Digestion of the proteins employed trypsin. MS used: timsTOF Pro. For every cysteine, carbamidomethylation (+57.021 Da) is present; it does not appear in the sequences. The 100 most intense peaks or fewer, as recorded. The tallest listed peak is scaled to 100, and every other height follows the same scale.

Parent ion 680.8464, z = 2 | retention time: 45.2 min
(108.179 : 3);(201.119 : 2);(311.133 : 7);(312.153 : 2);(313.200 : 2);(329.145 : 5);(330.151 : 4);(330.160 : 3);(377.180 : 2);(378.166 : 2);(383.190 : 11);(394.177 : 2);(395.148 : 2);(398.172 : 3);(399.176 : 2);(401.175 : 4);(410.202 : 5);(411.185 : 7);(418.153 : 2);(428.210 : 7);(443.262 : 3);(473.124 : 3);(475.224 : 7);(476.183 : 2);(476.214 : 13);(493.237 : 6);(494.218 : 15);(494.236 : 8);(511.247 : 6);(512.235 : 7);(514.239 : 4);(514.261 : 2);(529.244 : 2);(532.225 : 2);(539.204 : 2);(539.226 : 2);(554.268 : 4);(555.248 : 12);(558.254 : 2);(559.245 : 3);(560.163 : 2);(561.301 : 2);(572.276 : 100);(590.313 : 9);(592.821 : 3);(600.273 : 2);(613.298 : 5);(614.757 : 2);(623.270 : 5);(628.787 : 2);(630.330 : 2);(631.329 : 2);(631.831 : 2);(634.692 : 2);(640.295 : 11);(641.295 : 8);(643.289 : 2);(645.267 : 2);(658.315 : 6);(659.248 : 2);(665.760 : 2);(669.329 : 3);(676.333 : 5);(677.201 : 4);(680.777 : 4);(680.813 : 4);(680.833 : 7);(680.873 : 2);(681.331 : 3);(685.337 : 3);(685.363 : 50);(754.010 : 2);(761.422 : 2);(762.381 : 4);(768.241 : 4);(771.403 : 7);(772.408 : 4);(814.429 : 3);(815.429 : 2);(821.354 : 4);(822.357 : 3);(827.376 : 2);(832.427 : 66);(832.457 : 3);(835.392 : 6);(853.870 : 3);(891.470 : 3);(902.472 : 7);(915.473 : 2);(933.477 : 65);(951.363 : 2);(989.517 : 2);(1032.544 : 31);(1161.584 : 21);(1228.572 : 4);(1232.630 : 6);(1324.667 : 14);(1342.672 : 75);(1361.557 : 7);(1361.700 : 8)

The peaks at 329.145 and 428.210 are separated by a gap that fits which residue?
That is a gap of 99.065, so it matches valine (V) (residue mass 99.068).

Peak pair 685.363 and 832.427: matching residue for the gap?
A difference of 147.064 is observed; it matches phenylalanine (F), residue mass 147.068.

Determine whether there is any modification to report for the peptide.
No modifications to list.

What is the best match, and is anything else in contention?
QAEVTFLPGNER
Posterior probability: 99%
Runners-up: none

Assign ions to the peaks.
b3-H2O at 311.133, b3 at 329.145, y3-NH3 at 401.175, b4-H2O at 410.202, b4-NH3 at 411.185, b4 at 428.210, y4 at 475.224, b5-H2O at 511.247, b5-NH3 at 512.235, y5-H2O at 554.268, y5-NH3 at 555.248, y5 at 572.276, b6-H2O at 658.315, b6 at 676.333, y6 at 685.363, b7-H2O at 771.403, b7-H2O 13C at 772.408, y7 at 832.427, y8-H2O at 915.473, y8 at 933.477, y9 at 1032.544, y10 at 1161.584, y11 at 1232.630

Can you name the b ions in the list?
b3, b4 and b6.